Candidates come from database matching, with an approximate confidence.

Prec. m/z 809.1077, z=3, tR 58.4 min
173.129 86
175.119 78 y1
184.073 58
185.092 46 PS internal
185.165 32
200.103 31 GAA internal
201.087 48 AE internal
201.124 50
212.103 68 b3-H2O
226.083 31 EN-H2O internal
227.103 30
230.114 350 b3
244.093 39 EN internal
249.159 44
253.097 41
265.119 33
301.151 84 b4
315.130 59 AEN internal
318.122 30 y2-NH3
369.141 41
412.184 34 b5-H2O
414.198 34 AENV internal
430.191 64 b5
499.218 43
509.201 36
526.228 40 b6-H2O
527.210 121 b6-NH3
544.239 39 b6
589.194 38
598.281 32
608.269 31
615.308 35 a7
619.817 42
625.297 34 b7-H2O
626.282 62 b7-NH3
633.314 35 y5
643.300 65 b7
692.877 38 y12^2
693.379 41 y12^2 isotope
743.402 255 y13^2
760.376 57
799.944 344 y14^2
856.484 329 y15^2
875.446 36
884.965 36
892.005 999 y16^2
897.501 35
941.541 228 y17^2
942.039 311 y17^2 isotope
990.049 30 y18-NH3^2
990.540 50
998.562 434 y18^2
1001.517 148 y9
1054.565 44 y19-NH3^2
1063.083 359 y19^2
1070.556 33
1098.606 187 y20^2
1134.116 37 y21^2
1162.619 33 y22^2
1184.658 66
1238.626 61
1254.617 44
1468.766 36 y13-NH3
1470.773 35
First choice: TGAAENVALITLNRPSALNALC[Carbamidomethyl]R
Posterior probability: 0.99
Modified residues: carbamidomethylation on C22
Theoretical neutral mass: 2424.2907 Da
Precursor mass error: +4.3 ppm
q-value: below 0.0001
Precursor neutral mass: 2424.301 Da

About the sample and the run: The digesting enzyme was trypsin. Ion dissociation was performed by HCD.